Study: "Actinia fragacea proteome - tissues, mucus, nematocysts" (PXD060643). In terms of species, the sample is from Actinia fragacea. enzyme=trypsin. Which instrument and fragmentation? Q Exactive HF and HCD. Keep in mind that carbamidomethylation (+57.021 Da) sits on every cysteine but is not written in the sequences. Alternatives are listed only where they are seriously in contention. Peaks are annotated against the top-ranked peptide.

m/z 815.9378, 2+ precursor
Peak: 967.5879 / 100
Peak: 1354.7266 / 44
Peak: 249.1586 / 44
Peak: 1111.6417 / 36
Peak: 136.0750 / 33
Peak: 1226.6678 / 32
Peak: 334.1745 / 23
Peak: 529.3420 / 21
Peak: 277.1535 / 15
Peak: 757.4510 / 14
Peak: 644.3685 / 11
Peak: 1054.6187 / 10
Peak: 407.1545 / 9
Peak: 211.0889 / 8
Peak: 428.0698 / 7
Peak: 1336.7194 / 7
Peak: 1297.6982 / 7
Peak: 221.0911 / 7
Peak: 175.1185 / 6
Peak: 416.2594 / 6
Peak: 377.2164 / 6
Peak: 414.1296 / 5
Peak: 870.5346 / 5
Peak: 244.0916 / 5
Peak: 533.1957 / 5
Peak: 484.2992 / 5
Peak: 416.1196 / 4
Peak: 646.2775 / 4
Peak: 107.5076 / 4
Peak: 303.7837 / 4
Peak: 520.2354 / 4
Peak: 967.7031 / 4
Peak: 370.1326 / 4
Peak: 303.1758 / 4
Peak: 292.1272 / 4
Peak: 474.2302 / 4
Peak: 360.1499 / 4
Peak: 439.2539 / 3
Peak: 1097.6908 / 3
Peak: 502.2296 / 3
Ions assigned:
  136.08 Y immonium
  175.12 y1
  221.09 internal-YG
  244.09 internal-GAD
  249.16 a2
  277.15 b2
  292.13 internal-YGA
  303.18 y2
  334.17 b3
  407.15 internal-YGAD
  416.26 y3
  439.25 internal-PLLD
  484.30 y8(2+)
  502.23 b5-18
  520.24 b5
  529.34 y4
  644.37 y5
  646.28 b7-18
  757.45 y6
  870.53 y7
  967.59 y8
  1054.62 y9
  1111.64 y10
  1226.67 y11
  1297.70 y12
  1336.72 y13-18
  1354.73 y13
Sequence: LYGADGSPLLDLLQR [very high, 99%]
Modifications: none
Chemical formula: C73H119N19O23
Monoisotopic mass: 1629.8726 Da
Cleavages seen: 13 of 14
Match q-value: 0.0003
Residues whose order the peaks leave open: L1-Y2